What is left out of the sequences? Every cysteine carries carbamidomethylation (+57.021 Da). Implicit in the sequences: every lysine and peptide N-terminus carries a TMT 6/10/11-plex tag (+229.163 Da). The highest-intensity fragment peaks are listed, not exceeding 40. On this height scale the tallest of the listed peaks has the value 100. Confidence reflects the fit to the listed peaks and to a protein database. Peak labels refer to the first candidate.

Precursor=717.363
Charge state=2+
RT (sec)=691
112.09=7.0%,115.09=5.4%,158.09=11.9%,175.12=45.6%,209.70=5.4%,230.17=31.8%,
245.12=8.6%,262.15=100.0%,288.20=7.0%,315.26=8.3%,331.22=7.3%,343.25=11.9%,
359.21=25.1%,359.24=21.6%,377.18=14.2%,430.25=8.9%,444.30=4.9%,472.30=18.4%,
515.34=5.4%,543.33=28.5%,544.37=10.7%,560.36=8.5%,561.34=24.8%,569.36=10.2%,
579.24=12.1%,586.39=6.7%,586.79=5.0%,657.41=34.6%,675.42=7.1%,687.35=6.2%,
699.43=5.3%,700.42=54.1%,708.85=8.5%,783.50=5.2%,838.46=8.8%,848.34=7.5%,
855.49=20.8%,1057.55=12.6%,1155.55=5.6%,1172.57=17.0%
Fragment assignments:
175.12	y1+
262.15	y2+
377.18	y3+
579.24	y5+
848.34	y8+
343.25	b1+
586.39	b3+
855.49	b6+
1057.55	b8+
1172.57	b9+
586.79	b9++
158.09	y1-NH3+
245.12	y2-NH3+
569.36	b3-NH3+
838.46	b6-NH3+
1155.55	b9-NH3+
315.26	a1+
708.85	p-NH3++
112.09	immonium R-NH3
230.17	whole tag
Suggested sequence: ISRPGDSDDSR [near certain]
Chemical formula: C54[13C]4H97N18[15N]O23; Bond coverage: 6 of 10; Protein match: Heterogeneous nuclear ribonucleoprotein L (HNRNPL, P14866); Location: 179-189; Organism: Homo sapiens; Neutral mass: 1432.711 Da; Order taken from the database: S2-R3, P4-D6, S7-D8

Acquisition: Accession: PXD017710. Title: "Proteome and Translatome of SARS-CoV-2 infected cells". Taxonomy: Homo sapiens. For digestion, trypsin was used. Recorded with HCD fragmentation (instrument: Q Exactive HF).